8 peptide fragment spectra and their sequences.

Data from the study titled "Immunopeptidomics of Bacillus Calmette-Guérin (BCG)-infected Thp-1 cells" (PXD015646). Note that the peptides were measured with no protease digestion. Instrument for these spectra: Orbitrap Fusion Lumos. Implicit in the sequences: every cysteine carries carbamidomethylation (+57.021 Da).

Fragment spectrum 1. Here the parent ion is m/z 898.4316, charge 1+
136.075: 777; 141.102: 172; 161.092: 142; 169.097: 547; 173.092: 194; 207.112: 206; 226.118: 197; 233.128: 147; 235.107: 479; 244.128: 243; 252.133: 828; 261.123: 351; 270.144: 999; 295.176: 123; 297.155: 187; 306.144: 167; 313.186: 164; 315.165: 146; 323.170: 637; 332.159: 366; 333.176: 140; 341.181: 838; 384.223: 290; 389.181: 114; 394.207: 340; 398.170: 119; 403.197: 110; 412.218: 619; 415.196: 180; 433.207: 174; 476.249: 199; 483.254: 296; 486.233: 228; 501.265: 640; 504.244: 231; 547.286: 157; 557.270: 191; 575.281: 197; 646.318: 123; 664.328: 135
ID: YAYPATAAA (0.95)
Calculated mass: 897.4232 Da; Protein match: Probable ATP-dependent RNA helicase DDX5 (DDX5, P17844); Neutral mass: 897.424 Da
Peak labels:
136.075,immonium Y
161.092,y2
207.112,a2
226.118,internal ATA-H2O
235.107,b2
244.128,internal ATA
252.133,internal PAT-H2O
270.144,internal PAT
315.165,y4-H2O
332.159,internal AYP
333.176,y4
341.181,internal PATA
398.170,b3
403.197,internal AYPA
412.218,internal PATAA
433.207,internal YPAT
483.254,y6-H2O
501.265,y6
646.318,y7-H2O
664.328,y7

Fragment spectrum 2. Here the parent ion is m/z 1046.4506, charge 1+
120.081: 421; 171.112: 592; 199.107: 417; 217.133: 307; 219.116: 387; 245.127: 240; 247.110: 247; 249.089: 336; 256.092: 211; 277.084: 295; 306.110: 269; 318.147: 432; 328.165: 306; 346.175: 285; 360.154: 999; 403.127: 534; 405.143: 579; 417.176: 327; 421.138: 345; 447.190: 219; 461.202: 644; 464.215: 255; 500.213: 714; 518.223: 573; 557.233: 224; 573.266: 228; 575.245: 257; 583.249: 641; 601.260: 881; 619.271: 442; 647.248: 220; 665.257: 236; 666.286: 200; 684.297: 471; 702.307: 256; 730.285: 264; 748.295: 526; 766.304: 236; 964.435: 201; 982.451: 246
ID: TPFDGTM(ox)VY (0.99)
Calculated mass: 1045.4426 Da; Protein match: Dehydrogenase/reductase SDR family member 12 (DHRS12, A0PJE2); Neutral mass: 1045.443 Da
Peak labels:
120.081,immonium F
171.112,a2
199.107,b2
306.110,internal GTM(ox)
346.175,b3
360.154,internal PFD
417.176,internal PFDG
421.138,internal DGTM(ox)
461.202,b4
500.213,b5-H2O
518.223,b5
601.260,b6-H2O
619.271,b6
665.257,internal PFDGTM(ox)
702.307,b7-CH4SO
748.295,b7-H2O
766.304,b7
982.451,precursor-CH4SO

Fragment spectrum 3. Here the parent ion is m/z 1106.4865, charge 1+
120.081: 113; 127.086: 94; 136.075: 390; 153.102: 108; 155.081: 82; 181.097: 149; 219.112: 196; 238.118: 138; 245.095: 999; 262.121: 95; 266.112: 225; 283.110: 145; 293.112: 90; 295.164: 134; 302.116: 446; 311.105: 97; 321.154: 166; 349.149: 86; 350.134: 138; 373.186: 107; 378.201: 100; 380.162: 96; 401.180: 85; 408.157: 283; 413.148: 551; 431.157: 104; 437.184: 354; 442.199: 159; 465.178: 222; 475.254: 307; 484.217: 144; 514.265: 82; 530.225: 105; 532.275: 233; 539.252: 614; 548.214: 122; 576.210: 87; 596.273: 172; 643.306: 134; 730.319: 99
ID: FAYEGPM(ox)YL (0.99)
Calculated mass: 1105.4790 Da; Protein match: RING finger protein 145 (RNF145, Q96MT1); Neutral mass: 1105.479 Da
Peak labels:
120.081,immonium F
136.075,immonium Y
219.112,b2
295.164,y2
302.116,internal GPM(ox)
350.134,internal YEG
378.201,y3-CH4SO
408.157,internal PM(ox)Y
431.157,internal EGPM(ox)
442.199,y3
465.178,internal GPM(ox)Y
475.254,y4-CH4SO
532.275,y5-CH4SO
539.252,y4
596.273,y5

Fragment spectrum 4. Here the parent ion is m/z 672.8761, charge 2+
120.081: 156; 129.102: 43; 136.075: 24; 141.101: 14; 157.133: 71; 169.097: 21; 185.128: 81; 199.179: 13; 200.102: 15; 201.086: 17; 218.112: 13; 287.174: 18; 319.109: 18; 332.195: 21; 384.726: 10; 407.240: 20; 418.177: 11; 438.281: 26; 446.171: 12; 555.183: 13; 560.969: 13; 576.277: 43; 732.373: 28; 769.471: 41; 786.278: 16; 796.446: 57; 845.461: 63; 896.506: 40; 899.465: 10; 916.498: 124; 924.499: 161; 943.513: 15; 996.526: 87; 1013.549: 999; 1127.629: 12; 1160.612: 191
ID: ALFPALRPGGFQA (0.99)
Calculated mass: 1343.7350 Da; Protein match: Sequestosome-1 (SQSTM1, Q13501); Neutral mass: 1343.738 Da
Peak labels:
120.081,immonium F
141.101,internal PA-CO
157.133,a2
169.097,internal PA
185.128,b2
200.102,y2-H2O
201.086,y2-NH3
218.112,y2
332.195,b3
438.281,internal PALR
576.277,y6
732.373,y7
769.471,b7
845.461,y8
899.465,y9-NH3
916.498,y9
996.526,y10-NH3
1013.549,y10
1127.629,b11
1160.612,y11

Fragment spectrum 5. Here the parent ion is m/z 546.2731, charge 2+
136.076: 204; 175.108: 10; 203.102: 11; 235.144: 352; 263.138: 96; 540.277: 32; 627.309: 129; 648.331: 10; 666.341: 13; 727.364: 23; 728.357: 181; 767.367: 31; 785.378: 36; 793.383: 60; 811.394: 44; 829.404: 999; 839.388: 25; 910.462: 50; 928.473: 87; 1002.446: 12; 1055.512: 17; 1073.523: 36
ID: YVTTSTRTY (0.99)
Calculated mass: 1090.5295 Da; Protein match: Vimentin (VIM, P08670); Neutral mass: 1090.532 Da
Peak labels:
136.076,immonium Y
175.108,internal TT-CO
203.102,internal TT
235.144,a2
263.138,b2
540.277,y4
627.309,y5
728.357,y6
811.394,y7-H2O
829.404,y7
910.462,b8
928.473,y8

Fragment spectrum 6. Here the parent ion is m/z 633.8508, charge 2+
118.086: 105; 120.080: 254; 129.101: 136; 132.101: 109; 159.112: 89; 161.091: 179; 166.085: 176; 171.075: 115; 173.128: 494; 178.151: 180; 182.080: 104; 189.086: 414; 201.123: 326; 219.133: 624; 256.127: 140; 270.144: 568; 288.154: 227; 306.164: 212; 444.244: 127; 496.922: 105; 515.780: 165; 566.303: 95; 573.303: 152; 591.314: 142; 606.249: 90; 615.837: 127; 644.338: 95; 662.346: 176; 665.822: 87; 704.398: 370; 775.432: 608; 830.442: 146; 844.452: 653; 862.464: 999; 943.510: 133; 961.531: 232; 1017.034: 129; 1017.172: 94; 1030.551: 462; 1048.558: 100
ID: SLDKFLASVSTV (0.99)
Calculated mass: 1265.6867 Da; Protein match: Hemoglobin subunit alpha (HBA1, P69905); Neutral mass: 1265.687 Da
Peak labels:
118.086,y1
120.080,immonium F
161.091,internal ST-CO
171.075,internal ST-H2O
173.128,a2
189.086,internal ST
201.123,b2
219.133,y2
288.154,a3
306.164,y3
444.244,b4
515.780,b10-H2O²⁺
566.303,b11-H2O²⁺
573.303,b5-H2O
591.314,b5
704.398,b6
775.432,b7
844.452,b8-H2O
862.464,b8
961.531,b9
1030.551,b10-H2O
1048.558,b10

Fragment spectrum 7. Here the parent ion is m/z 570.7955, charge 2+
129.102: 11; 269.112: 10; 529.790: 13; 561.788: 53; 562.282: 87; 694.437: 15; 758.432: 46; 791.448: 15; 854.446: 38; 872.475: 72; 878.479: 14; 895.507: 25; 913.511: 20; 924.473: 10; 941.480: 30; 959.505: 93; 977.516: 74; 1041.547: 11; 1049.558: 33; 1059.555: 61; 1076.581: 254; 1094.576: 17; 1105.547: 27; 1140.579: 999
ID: M(ox)PRKTKNSY (0.90)
Calculated mass: 1139.5757 Da; Protein match: PHD finger protein 14 (PHF14, O94880); Neutral mass: 1139.576 Da
Peak labels:
269.112,y2
561.788,precursor-H2O²⁺
562.282,precursor-NH3²⁺
694.437,b6-CH4SO
758.432,b6
872.475,b7
878.479,y7-H2O
895.507,b8-CH4SO
941.480,b8-H2O
959.505,b8
1140.579,precursor

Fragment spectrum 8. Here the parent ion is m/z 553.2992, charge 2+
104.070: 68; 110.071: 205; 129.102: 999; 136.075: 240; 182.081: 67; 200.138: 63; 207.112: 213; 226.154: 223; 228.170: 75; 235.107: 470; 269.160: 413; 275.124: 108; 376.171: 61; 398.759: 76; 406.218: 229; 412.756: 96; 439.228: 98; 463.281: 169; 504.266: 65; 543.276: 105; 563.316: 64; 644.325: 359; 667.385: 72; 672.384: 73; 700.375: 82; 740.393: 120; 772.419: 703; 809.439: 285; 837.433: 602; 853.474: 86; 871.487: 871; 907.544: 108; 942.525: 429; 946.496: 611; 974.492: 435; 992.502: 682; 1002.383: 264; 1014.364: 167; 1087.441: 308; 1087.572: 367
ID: YAVKTHHHL (0.99)
Calculated mass: 1104.5829 Da; Protein match: Extracellular matrix protein 1 (ECM1, Q16610); Neutral mass: 1104.584 Da
Peak labels:
110.071,immonium H
136.075,immonium Y
207.112,a2
228.170,internal VK
235.107,b2
269.160,y2
275.124,internal HH
376.171,internal THH
406.218,y3
504.266,internal KTHH
543.276,y4
563.316,b5
644.325,y5
672.384,a6
700.375,b6
772.419,y6
809.439,a7
837.433,b7
853.474,y7-H2O
871.487,y7
942.525,y8
946.496,a8
974.492,b8